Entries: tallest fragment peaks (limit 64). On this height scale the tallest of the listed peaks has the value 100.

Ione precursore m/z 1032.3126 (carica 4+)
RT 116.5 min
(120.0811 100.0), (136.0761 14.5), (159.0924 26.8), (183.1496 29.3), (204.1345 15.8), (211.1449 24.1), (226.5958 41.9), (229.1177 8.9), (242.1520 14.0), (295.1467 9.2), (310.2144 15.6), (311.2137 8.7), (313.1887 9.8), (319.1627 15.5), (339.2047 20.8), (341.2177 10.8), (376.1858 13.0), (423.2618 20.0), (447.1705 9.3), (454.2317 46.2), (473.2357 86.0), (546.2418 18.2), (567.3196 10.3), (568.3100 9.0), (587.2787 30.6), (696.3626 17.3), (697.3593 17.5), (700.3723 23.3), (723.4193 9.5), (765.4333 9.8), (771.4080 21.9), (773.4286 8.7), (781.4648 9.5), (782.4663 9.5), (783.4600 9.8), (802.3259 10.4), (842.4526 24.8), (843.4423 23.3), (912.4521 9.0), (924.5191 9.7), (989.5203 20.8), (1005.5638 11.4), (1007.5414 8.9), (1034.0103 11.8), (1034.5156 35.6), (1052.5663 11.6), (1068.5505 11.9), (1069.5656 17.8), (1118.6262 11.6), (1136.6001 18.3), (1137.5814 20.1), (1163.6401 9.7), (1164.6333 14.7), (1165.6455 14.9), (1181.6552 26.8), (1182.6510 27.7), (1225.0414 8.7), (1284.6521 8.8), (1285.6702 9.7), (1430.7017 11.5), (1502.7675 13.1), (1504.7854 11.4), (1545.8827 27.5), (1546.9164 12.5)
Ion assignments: 204.1345 y2, 319.1627 y3, 376.1858 y4, 473.2357 y5, 587.2787 y6, 700.3723 y7, 771.4080 y8, 842.4526 y9, 989.5203 y10, 1136.6001 y11, 1430.7017 y13, 242.1520 b3, 313.1887 b4, 781.4648 b8, 1068.5505 b11, 1181.6552 b12, 1163.6401 b12-H2O, 1164.6333 b12-NH3, 310.2144 PLV internal, 339.2047 PIQ internal, 341.2177 LNI internal, 454.2317 PIQD internal, 567.3196 PIQDI internal, 696.3626 PIQDIE internal, 120.0811 immonium F, 782.4663 b8 isotope, 1165.6455 b12-NH3 isotope, 1182.6510 b12 isotope
Peptide: GALAQLNIETGIPIQDIEPLVLLNVAFFFFAAINPGN[Deamidated]GK 0.85 or none of these 0.15
Chemical formula: C194H301N45O54
Calculated monoisotopic mass: 4125.2191 Da
Explained intensity: 54%
Bonds covered: 16 of 38

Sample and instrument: In terms of species, the sample is from Arabidopsis thaliana. Experimental condition: strain: Col-0; genotype: wild type; treatment: 15N metabolic labelling. The proteins had been digested by trypsin. Spectra were recorded on Orbitrap Exploris 240 using HCD fragmentation.